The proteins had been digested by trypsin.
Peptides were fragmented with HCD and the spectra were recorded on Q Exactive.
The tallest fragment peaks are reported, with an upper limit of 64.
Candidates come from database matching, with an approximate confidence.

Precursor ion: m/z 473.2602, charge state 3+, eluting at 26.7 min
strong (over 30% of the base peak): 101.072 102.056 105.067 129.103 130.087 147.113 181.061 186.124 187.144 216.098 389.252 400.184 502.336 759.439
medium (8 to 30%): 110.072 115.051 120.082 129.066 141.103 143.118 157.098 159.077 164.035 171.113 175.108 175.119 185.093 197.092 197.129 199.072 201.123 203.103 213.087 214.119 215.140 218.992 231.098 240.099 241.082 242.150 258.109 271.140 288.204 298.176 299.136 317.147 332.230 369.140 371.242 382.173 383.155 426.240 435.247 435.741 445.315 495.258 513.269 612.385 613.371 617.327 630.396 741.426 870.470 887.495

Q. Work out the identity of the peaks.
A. b2 216.098 | imm. Q 101.072 | y2 389.252 | y1-NH3 130.087 | y1 147.113 | y1-H2O 129.103 | y3 502.336 | imm. E 102.056 | b4-H2O 400.184 | y5 759.439 | b2-NH3 199.072 | y4-NH3 613.371 | b5-H2O 513.269 | y6-NH3 870.470 | y4 630.396 | y6-H2O++ 435.247 | y6 887.495 | b3 317.147 | y6-NH3++ 435.741 | y2-H2O 371.242 | y5-H2O 741.426 | y4-H2O 612.385 | b3-H2O 299.136

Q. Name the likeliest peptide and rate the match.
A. SQTTLQEQLK[GG]K (99%)

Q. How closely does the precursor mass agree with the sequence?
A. The computed m/z is 473.2597; the error is therefore +1.1 ppm.

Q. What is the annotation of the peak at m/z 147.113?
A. At m/z 147.113: y1, corresponding to the last residue (K), charge 1+.